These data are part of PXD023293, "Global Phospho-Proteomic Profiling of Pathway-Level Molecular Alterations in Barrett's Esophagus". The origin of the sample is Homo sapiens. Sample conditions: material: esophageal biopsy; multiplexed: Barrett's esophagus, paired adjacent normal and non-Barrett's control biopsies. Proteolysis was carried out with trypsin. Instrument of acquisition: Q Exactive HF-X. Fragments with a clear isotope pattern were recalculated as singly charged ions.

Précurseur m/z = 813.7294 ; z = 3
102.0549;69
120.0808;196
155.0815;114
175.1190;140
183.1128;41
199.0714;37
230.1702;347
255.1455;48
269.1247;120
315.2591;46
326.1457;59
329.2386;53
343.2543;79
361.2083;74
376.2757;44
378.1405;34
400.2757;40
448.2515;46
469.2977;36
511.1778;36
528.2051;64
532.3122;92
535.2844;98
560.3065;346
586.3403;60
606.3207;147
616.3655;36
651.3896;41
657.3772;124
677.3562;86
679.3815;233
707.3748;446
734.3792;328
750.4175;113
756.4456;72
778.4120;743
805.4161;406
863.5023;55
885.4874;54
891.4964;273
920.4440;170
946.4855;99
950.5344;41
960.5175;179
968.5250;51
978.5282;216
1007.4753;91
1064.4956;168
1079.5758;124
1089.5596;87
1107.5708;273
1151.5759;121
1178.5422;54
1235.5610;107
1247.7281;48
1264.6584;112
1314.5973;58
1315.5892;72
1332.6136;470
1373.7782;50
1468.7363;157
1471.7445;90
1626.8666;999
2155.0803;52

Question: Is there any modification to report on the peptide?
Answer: Yes, the peptide carries a TMT 6/10/11-plex tag on the N-terminus and carbamidomethylation on C3.

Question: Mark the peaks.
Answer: 175.1190 [y1], 448.2515 [y4], 535.2844 [y5], 606.3207 [y6], 677.3562 [y7], 734.3792 [y8], 805.4161 [y9], 920.4440 [y10], 1007.4753 [y11], 1064.4956 [y12], 1178.5422 [y13], 1235.5610 [y14], 1332.6136 [y15], 343.2543 [b1], 400.2757 [b2], 560.3065 [b3], 707.3748 [b4], 778.4120 [b5], 891.4964 [b6], 978.5282 [b7], 1107.5708 [b8], 1314.5973 [y15-H2O], 1315.5892 [y15-NH3], 960.5175 [b7-H2O], 1089.5596 [b8-H2O], 315.2591 [a1], 532.3122 [a3], 679.3815 [a4], 750.4175 [a5], 863.5023 [a6], 950.5344 [a7], 1079.5758 [a8], 155.0815 [PG internal], 269.1247 [PGN internal], 326.1457 [PGNG internal], 528.2051 [PGNGSD internal], 102.0549 [imm. E], 120.0808 [imm. F], 230.1702 [whole tag]

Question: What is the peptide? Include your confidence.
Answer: (+229.16)-IGC(+57.02)FALSEPGNGSDAGAASTTAR (confident)